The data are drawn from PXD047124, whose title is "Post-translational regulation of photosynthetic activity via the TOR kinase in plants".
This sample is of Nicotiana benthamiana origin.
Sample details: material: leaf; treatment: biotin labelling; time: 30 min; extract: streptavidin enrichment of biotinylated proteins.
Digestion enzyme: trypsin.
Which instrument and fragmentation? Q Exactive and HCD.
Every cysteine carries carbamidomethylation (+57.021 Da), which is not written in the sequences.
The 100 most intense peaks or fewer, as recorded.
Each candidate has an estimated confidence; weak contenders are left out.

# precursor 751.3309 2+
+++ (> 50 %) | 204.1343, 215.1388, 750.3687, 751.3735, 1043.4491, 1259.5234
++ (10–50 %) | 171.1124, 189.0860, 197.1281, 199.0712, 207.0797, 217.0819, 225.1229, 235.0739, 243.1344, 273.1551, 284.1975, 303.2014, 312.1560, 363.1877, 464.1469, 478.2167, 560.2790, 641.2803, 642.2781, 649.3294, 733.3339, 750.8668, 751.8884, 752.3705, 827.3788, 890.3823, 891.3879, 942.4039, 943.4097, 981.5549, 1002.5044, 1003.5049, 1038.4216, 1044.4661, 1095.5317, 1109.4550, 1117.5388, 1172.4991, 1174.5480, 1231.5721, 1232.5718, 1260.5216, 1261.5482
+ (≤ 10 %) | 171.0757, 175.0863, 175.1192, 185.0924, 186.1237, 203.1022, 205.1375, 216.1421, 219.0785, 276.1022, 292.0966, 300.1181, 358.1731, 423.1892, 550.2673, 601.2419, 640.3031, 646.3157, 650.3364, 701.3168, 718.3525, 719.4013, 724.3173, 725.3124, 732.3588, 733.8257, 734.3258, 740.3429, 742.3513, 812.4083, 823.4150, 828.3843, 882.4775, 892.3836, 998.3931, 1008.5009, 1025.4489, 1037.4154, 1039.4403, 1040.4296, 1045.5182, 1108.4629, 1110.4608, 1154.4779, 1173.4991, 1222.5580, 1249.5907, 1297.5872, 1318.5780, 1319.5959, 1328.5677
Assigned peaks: 363.1877 y3; 478.2167 y4; 641.2803 y5; 740.3429 y6; 827.3788 y7; 942.4039 y8; 1043.4491 y9; 1172.4991 y10; 1259.5234 y11; 243.1344 b2; 1025.4489 y9-H2O; 1154.4779 y10-H2O; 225.1229 b2-H2O; 312.1560 b3-H2O; 215.1388 a2; 216.1421 a2 isotope; 642.2781 y5 isotope; 828.3843 y7 isotope; 943.4097 y8 isotope; 1173.4991 y10 isotope; 1260.5216 y11 isotope
Rank 1: ELSETDSVYDSEK
Match confidence: 0.99
PTMs: none
Error: +0.3 ppm
Intensity explained: 29%
Backbone bonds with an ion: 9 of 12
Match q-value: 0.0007
Precursor neutral mass: 1500.647 Da